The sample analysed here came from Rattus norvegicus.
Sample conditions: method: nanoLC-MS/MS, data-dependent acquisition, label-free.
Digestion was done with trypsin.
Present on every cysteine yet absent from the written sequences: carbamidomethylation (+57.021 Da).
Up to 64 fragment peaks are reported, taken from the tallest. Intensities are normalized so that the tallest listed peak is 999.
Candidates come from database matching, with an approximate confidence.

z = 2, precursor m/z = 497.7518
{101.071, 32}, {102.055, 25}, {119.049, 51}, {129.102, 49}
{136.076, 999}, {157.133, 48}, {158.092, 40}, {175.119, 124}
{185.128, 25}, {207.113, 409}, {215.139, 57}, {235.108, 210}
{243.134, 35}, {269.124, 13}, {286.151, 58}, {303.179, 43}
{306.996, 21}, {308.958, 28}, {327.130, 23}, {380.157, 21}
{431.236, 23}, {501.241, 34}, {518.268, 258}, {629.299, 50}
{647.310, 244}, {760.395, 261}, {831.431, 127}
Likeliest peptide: YALQ[Deamidated]SQQR (prob. 99%)
Modified residues: deamidation on Q4; Elemental formula: C42H67N13O15; Monoisotopic mass: 993.4880 Da; Precursor mass error: +1.1 ppm; Backbone bonds with an ion: 7 of 7; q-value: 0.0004; From protein: 3-ketoacyl-CoA thiolase, mitochondrial (Acaa2, P13437); Location: 182-189; Protein's organism: Rattus norvegicus
Ion assignments:
175.119 y1
303.179 y2
431.236 y3
518.268 y4
647.310 y5
760.395 y6
831.431 y7
235.108 b2
158.092 y1-17
286.151 y2-17
501.241 y4-17
629.299 y5-18
207.113 a2
157.133 int. AL-28
185.128 int. AL
215.139 int. LQ[Deamidated]-28
243.134 int. LQ[Deamidated]
101.071 immonium Q
136.076 immonium Y